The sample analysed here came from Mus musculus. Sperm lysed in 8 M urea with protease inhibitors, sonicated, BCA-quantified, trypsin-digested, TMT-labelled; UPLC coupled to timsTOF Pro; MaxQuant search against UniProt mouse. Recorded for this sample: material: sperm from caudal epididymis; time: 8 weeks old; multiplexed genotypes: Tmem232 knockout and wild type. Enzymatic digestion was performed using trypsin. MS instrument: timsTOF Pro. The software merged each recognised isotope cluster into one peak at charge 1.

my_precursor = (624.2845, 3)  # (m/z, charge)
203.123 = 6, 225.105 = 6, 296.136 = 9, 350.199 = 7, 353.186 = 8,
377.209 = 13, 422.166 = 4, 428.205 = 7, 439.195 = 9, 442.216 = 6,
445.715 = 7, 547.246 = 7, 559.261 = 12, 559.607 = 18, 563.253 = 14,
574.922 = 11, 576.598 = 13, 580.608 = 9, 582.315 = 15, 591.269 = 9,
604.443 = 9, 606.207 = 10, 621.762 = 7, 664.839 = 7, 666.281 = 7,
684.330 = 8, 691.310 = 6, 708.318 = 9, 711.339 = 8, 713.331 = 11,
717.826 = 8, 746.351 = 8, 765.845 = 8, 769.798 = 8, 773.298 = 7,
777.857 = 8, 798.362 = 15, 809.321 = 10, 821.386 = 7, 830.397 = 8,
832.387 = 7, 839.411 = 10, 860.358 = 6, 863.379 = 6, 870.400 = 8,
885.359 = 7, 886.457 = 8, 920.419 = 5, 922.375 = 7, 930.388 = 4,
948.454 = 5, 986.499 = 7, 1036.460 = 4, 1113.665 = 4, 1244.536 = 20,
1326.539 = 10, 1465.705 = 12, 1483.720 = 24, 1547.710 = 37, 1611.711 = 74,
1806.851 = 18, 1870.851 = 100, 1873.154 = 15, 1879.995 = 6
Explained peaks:
ion	m/z
y(6)	684.33
y(7) +H	821.39
y(12) 2+	713.33
y(13) 2+ +E	777.86
y(14) +G	1611.71
y(15) 2+ +K	870.40
y(15) 3+	580.61
b(5)	547.25
b(7) +M[Oxidation]D	809.32
b(11)	1244.54
b(12) 2+ +S	666.28
y(14)-CH4SO	1547.71
Best candidate: MKGETM[Oxidation]DLQHGSVFM[Oxidation]K - good, 90% / M[Oxidation]KGETMDLQHGSVFM[Oxidation]K - speculative, 5%
Intensity explained: 27%
Bond coverage: 10 of 15
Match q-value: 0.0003
Protein: L-lactate dehydrogenase (Ldhal6b, Q8BVP2)
Protein positions: 108-123
Species: Mus musculus
Neutral mass: 1869.832 Da
Order not shown by the fragments: M6-D7, L8-Q9, V13-K16